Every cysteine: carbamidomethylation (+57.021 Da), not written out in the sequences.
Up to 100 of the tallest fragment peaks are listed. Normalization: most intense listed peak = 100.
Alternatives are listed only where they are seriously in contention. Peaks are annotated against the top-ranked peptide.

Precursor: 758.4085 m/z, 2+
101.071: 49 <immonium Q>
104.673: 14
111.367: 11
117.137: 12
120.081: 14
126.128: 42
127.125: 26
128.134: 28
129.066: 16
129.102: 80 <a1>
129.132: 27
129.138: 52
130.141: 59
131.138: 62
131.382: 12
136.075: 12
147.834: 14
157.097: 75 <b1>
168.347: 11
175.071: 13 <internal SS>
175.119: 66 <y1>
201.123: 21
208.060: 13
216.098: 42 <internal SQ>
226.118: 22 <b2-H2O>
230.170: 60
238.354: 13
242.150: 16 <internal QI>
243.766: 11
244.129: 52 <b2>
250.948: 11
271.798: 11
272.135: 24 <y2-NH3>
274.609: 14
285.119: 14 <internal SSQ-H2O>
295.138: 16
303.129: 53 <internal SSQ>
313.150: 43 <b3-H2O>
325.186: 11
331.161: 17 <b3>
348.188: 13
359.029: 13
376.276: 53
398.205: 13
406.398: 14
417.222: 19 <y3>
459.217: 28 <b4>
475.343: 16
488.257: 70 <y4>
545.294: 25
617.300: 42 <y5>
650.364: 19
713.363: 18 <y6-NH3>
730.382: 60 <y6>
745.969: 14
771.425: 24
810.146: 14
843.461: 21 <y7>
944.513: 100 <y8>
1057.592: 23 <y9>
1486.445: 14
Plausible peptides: {"(+43.01)-LSSQITLLEAQNR": "very high"}
PTMs: carbamylation on the N-terminus
Formula: C63H110N20O23
Calculated monoisotopic mass: 1514.8053 Da
Share of listed intensity explained: 54%
Bond coverage: 11 of 12
Stretches of unproven order: Q11-N12

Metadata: Origin (species): Homo sapiens. Conditions of this sample: strain: U1810; material: lung cancer cell line cells; time: 32 h after transfection; method: TMT-10plex, HiRIEF, Q Exactive. Digestion of the proteins employed trypsin. The peptide ions were fragmented by HCD.